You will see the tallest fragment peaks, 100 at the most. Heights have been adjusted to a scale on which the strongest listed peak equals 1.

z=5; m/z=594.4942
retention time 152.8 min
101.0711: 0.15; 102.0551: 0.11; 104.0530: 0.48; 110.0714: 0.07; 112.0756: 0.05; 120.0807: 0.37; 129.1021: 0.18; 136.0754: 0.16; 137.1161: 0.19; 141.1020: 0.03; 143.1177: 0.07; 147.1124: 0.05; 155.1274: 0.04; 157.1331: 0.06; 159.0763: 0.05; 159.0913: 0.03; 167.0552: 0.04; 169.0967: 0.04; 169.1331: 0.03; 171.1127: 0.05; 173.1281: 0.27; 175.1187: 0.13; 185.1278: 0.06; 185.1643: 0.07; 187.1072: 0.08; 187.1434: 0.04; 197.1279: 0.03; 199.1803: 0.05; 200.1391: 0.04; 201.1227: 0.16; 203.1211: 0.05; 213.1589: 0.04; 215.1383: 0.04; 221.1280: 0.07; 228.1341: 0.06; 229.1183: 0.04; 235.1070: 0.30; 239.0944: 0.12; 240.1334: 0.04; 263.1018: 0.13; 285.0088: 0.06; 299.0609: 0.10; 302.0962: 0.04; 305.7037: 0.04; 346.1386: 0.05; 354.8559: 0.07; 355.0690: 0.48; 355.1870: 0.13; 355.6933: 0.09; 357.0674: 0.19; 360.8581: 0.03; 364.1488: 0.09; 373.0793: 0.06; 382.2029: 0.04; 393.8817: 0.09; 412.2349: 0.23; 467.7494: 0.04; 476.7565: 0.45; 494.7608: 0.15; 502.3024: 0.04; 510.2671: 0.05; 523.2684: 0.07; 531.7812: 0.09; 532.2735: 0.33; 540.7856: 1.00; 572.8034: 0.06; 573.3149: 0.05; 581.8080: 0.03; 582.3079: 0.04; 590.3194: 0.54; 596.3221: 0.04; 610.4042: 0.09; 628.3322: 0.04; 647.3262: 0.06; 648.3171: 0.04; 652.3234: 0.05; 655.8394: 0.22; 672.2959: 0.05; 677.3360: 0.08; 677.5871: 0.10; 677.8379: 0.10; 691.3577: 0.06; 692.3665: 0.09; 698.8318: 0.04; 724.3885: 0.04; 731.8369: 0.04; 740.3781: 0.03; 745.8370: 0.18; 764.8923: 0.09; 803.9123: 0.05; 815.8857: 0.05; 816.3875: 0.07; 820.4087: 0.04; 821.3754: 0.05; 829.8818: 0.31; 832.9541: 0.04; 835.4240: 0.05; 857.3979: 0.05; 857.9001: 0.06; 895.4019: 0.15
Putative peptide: DFTFNKDGFRDFPAMVQELHQGGRR
Conf.: 0.99
Modified residues: none
Formula: C131H194N40O38S
Monoisotopic mass: 2967.4198 Da
Precursor mass error: +5.0 ppm
Intensity explained: 55%
Protein: Lysosomal alpha-glucosidase (GAA, P10253)
Species: Homo sapiens
Stretches of unproven order: D1-F2, F4-D11, Q21-R24
Marked peaks: y1+ +R = 175.1187, y5+ = 573.3149, y6++ +H = 355.6933, y7++ +L = 412.2349, y8++ +E = 476.7565, y9++ +Q = 540.7856, y9+++ = 360.8581, y10++ +V = 590.3194, y10+++ = 393.8817, y11++ +M = 655.8394, y12++ +A = 691.3577, b2+ +DF = 263.1018, b3+ +T = 364.1488, b11++ = 672.2959, b12++ +F = 745.8370, b14++ +PA = 829.8818, b15++ +M = 895.4019, y8-H2O++ = 467.7494, y9-H2O++ = 531.7812, y9-NH3++ = 532.2735, y10-NH3++ = 581.8080, y11-NH3++ = 647.3262, b3-H2O+ = 346.1386, b14-NH3++ = 821.3754, a2+ = 235.1070, PA-CO internal = 141.1020, PA internal = 169.0967, VQ-CO internal = 200.1391, VQ internal = 228.1341, immonium Q = 101.0711, immonium E = 102.0551, immonium M = 104.0530, immonium H = 110.0714, immonium F = 120.0807, y10-NH3++ M+1 = 582.3079

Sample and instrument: The sample material stems from Homo sapiens. Sample conditions: material: prostate tissue (FFPE radical prostatectomy); extract: whole cell protein extract, SAX fractionated; method: Super-SILAC spike-in reference, Q Exactive. Cleavage enzyme: trypsin. Fragmentation mode: HCD.